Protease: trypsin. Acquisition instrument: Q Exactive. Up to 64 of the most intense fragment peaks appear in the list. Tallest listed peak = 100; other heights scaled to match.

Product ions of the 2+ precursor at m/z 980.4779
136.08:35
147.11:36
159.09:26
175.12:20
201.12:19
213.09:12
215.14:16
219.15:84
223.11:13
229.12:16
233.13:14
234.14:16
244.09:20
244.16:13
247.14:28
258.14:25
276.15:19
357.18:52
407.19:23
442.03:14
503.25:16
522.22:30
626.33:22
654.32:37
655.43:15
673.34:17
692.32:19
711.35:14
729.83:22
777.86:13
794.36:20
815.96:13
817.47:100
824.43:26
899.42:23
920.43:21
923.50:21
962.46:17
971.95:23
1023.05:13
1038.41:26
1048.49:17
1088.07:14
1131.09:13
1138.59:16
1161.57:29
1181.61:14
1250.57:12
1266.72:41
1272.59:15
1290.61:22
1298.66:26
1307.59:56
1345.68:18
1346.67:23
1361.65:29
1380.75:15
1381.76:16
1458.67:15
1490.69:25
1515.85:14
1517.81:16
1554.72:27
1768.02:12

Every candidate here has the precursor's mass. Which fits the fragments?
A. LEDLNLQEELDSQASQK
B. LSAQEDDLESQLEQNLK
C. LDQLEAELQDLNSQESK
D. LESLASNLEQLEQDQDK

Pick C, LDQLEAELQDLNSQESK.

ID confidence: firm, 99%
Peaks accounted for: 147.11 = y1 +K; 234.14 = y2 +S; 692.32 = y6; 920.43 = y8 +DL; 1048.49 = y9 +Q; 1161.57 = y10 +L; 1290.61 = y11 +E; 1361.65 = y12 +A; 1490.69 = y13 +E; 229.12 = b2 +LD; 357.18 = b3 +Q; 201.12 = a2
Probably mixed in: YPIEHGIITNWDDMEK (2+, m/z 980.96): 276.15 = y2; 407.19 = y3; 503.25 = b4; 522.22 = y4; 923.50 = b8; 1038.41 = y8; 1138.59 = b10; 1458.67 = y12; 1554.72 = b13